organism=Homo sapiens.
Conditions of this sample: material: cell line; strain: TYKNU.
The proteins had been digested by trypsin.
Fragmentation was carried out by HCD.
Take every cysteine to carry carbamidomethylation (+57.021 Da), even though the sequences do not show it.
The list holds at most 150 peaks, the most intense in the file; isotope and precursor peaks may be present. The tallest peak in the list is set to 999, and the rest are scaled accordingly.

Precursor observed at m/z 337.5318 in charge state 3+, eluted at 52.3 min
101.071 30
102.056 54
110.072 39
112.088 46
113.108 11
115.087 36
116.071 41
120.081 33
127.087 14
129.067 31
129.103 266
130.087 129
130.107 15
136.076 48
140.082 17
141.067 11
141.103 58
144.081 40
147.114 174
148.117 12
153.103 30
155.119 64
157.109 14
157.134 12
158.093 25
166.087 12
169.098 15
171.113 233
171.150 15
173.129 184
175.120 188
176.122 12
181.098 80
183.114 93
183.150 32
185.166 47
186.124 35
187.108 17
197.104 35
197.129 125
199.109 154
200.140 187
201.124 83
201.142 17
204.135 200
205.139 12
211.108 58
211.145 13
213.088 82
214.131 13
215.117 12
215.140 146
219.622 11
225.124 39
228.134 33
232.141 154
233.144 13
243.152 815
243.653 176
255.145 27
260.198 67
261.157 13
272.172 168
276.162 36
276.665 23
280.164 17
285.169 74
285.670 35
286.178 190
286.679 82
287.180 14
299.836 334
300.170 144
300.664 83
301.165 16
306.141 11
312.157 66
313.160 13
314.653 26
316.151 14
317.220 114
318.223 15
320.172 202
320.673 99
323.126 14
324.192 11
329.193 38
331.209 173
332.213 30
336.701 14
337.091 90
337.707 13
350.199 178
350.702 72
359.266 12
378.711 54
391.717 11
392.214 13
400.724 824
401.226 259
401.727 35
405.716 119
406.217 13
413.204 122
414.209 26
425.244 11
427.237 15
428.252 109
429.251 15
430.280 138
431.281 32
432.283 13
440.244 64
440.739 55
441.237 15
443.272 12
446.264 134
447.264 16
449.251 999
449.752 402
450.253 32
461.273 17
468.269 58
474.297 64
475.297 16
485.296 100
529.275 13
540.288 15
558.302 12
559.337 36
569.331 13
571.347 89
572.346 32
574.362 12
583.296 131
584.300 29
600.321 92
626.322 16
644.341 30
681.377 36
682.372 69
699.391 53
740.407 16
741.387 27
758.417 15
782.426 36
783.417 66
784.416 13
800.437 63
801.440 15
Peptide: IPTVDGRPR (prob. 99%)
Calculated mass: 1009.5669 Da
Share of listed intensity explained: 57%
Protein: NHS-like protein 3 (NHSL3, Q9P206)
Organism: Homo sapiens
Residues whose order the peaks leave open: G6-R7
Assignments: immonium R-17 = 112.088; y1-18 = 157.109; y1-17 = 158.093; PT-28 internal = 171.113; TV-28 internal = 173.129; y1 = 175.120; y1 iso1 = 176.122; PT-18 internal = 181.098; TV-18 internal = 183.114; a2 = 183.150; PT internal = 199.109; TV internal = 201.124; b2 = 211.145; GR internal = 214.131; y4(2+) = 243.152; y4(2+) iso1 = 243.653; y2-17 = 255.145; y2 = 272.172; y8(3+) = 299.836; y8(3+) iso1 = 300.170; y5(2+) = 300.664; y5(2+) iso1 = 301.165; TVD internal = 316.151; y6(2+) = 350.199; y6(2+) iso1 = 350.702; y7-18(2+) = 391.717; y7-17(2+) = 392.214; y7(2+) = 400.724; y7(2+) iso1 = 401.226; y7(2+) iso2 = 401.727; PTVD internal = 413.204; PTVD internal iso1 = 414.209; y8-18(2+) = 440.244; y8-17(2+) = 440.739; y8-17(2+) iso1 = 441.237; y8(2+) = 449.251; y8(2+) iso1 = 449.752; y8(2+) iso2 = 450.253; y4-17 = 468.269; y4 = 485.296; y5-17 = 583.296; y5-17 iso1 = 584.300; y5 = 600.321; y6-18 = 681.377; y6 = 699.391; y7-18 = 782.426; y7-17 = 783.417; y7-17 iso1 = 784.416; y7 = 800.437; y7 iso1 = 801.440